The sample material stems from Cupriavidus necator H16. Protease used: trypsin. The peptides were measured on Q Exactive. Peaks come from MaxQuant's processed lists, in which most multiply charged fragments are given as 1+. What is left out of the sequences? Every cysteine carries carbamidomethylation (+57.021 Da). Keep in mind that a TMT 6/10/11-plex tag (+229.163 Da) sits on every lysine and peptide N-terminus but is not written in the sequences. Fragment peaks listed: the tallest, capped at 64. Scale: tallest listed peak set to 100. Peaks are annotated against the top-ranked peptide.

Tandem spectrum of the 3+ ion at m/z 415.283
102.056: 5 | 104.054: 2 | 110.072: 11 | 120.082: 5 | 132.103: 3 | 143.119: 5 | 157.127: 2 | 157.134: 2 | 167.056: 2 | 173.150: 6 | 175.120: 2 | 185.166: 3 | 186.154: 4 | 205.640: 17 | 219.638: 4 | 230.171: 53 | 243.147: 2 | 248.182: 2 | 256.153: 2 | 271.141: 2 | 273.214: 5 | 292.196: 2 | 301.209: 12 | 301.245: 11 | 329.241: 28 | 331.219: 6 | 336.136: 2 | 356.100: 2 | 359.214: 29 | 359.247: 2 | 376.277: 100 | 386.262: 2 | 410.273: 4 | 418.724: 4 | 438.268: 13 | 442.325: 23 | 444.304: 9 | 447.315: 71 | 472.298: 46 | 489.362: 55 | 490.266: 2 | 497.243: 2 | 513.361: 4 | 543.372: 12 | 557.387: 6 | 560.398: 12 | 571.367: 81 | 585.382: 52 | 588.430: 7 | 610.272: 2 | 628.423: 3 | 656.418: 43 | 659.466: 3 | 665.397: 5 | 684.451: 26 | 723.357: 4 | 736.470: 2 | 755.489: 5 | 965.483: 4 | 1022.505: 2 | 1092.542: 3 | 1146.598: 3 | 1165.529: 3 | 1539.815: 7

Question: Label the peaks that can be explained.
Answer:
102.056  E immonium
230.171  intact tag
331.219  a1
359.214  b1
359.247  y1-NH3
376.277  y1
444.304  a2
472.298  b2
489.362  y2
557.387  a3
585.382  b3
588.430  y3
628.423  a4
656.418  b4
659.466  y4
755.489  b5

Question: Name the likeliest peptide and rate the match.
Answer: {"ELLAVLK": "98%"}

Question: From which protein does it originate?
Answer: 2-dehydro-3-deoxyphosphooctonate aldolase (kdsA, Q0KCE4), residues 261 to 267.

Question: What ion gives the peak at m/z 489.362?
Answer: What appears at m/z 489.362 is y2, namely the last 2 residues (LK), charge 1+.